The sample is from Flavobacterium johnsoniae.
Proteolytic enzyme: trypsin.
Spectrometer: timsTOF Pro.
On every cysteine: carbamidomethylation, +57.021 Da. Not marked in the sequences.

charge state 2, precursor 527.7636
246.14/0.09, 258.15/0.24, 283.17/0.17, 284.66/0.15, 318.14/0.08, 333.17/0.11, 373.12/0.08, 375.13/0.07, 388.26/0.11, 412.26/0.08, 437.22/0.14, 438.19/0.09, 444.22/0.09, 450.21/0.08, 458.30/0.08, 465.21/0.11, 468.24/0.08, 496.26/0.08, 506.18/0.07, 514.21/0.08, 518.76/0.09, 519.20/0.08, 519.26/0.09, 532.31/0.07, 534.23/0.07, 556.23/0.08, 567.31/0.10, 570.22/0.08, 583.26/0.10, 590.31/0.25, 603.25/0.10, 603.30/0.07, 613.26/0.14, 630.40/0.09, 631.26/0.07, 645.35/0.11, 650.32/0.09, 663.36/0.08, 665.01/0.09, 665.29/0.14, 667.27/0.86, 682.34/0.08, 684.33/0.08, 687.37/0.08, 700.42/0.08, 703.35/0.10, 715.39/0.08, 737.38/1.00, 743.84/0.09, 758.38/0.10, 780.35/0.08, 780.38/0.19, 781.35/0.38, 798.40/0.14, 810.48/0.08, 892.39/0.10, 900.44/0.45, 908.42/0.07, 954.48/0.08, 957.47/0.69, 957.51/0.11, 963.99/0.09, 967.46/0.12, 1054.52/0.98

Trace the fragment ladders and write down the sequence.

The precursor at m/z 527.7636 with charge 2+ has a neutral mass of 1053.513 Da.

The y-ion series, read from the C-terminus, with a start of 19.018 (water plus a proton):
y? 388.26: +369.24 = residues not identified by this step
y? 590.31: +202.05 = a gap, perhaps D + S
y? 737.38: +147.07 = F
y? 900.44: +163.06 = Y
y? 957.47: +57.03 = G
From the last y ion up to MH+: 97.05 = P

b series, N-terminal residue first, counted from a proton (1.007):
b? 318.14: +317.13 = a gap, perhaps M + W
b? 465.21: +147.07 = F
b? 667.27: +202.06 = a gap, perhaps A + M, or D + S
b? 780.35: +113.08 = L/I
b? 908.42: +128.07 = Q
Subtract the last b ion from the whole peptide (MH+, less water): 128.09 = K

That gives PGYF<gap 202.06>LQK; these steps do not settle the rest. L stands for leucine or isoleucine, which have the same mass.

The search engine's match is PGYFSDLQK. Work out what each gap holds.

202.06 Da is SD, whose residues add up to 202.059.
Its calculated mass is 1053.513 Da, and the precursor gives 1053.513.

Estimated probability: 99%
Peak identities: 258.15: y2-NH3 | 318.14: b3 | 388.26: y3 | 437.22: a4 | 465.21: b4 | 518.76: precursor-H2O++ | 519.26: precursor-H2O++ M+1 | 534.23: b5-H2O | 590.31: y5 | 667.27: b6 | 737.38: y6 | 780.35: b7 | 900.44: y7 | 908.42: b8 | 957.47: y8 | 1054.52: precursor